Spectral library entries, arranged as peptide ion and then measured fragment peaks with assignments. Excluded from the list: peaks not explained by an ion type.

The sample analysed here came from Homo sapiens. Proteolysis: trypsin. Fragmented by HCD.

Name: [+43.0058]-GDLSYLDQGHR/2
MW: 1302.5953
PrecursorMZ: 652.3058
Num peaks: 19
101.035 45 b1
110.071 54 immonium H
112.087 8 immonium R-NH3
136.076 42 immonium Y
175.119 92 y1
201.123 38 int. LS
216.061 44 b2
301.150 46 a3
329.145 32 b3
369.197 19 y3
398.166 58 b4-H2O
416.177 16 b4
480.230 15 y4-NH3
497.257 100 y4
595.256 13 y5-NH3
612.284 58 y5
725.371 62 y6
888.428 31 y7
975.463 62 y8
Reliability: 99%

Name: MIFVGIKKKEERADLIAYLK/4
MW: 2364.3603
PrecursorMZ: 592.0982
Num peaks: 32
120.081 22 immonium F
129.102 24 y1-H2O
130.086 13 y1-NH3
136.076 19 immonium Y
147.113 21 y1
217.137 100 a2
219.150 20 int. FV-CO
233.165 6 int. IF-CO
242.186 4 y2-H2O
245.132 18 b2
247.145 7 int. FV
260.197 10 y2
261.159 5 int. IF
304.166 11 int. FVG
392.201 4 b3
423.259 5 y3
494.295 5 y4
596.340 11 y10 2+
625.707 18 y16 3+
626.042 24 y16 3+ iso1
658.730 19 y17 3+
707.753 61 y18 3+
720.462 4 y6
724.911 5 y12 2+
725.411 6 y12 2+ iso1
745.449 14 y19 3+
780.451 3 y13-NH3 2+
788.956 11 y13 2+
853.004 11 y14 2+
938.060 17 y16 2+
938.561 23 y16 2+ iso1
987.591 5 y17 2+
Reliability: 99%